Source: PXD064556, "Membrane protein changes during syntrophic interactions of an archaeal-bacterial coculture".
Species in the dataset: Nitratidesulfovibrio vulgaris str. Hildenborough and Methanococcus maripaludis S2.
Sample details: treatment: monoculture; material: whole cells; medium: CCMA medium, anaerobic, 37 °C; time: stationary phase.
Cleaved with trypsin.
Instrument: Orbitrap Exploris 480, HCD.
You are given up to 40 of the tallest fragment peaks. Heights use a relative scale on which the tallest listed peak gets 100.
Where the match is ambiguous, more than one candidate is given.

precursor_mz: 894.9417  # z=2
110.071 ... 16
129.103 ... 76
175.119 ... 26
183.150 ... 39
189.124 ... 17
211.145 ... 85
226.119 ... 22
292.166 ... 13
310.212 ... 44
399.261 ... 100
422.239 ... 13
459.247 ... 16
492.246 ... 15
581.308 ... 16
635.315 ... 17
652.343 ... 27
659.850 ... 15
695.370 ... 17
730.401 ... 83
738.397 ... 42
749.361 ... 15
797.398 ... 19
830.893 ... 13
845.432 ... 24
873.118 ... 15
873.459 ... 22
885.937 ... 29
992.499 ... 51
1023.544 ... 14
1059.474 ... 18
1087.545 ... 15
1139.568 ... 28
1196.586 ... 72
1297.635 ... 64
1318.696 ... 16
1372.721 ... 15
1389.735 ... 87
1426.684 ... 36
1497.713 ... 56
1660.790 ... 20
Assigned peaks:
ion	m/z
y1+ +R	175.12
y3+ +FH	459.25
y6+ +GTI	730.40
y7+ +D	845.43
y8+ +F	992.50
y9+ +F	1139.57
y10+ +G	1196.59
y11+ +T	1297.64
y12+ +E	1426.68
y13+ +A	1497.71
y13++	749.36
y14+ +Y	1660.79
y14++	830.89
b2+ +KY	292.17
b4+ +AE	492.25
b9+	1059.47
precursor-H2O++	885.94
Imm-H	110.07
Top hit: KYAETGFFDGTIFHR
Probability: 0.99
PTMs: none; Precursor neutral mass: 1787.869 Da; Residues the ladder does not order: G10-I12, F13-H14